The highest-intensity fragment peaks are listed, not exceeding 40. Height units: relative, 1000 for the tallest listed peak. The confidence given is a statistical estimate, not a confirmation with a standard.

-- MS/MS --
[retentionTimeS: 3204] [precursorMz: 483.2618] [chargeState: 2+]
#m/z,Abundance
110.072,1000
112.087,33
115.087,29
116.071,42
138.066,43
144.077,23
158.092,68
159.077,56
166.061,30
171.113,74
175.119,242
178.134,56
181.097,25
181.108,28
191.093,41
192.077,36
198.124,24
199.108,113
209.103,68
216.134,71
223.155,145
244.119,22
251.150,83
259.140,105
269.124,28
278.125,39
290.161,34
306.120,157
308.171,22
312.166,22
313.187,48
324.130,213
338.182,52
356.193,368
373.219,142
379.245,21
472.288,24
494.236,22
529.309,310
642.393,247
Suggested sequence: DAHLGVPTR
How sure: 99%
Runners-up: none found
Formula: C41H68N14O13
Precursor error: +0.0 ppm
Matched intensity: 85%
Bonds covered: 5 of 8
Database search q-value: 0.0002
Protein match: Nucleosomal histone kinase 1 (ball, Q7KRY6)
Order not fixed by the main ion series: D1-H3, P7-T8
Assigned peaks:
imm H	110.072
imm R-NH3	112.087
y1-NH3+	158.092
a2+	159.077
internal-LG	171.113
y1+	175.119
internal-PT-H2O	181.097
internal-AH-CO	181.108
internal-PT	199.108
internal-AH	209.103
internal-HL-CO	223.155
internal-HL	251.150
y2-NH3+	259.140
b3-H2O+	306.120
internal-HLG	308.171
y6-NH3++	313.187
b3+	324.130
y3-NH3+	356.193
y3+	373.219
y4+	472.288
b5+	494.236
y5+	529.309
y6+	642.393

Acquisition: This sample is of Drosophila melanogaster origin. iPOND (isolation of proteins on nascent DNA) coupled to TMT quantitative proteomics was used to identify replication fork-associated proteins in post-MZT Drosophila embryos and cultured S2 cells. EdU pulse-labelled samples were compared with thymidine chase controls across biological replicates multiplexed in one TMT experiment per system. The peptides result from digestion with trypsin. Peptide fragmentation: HCD.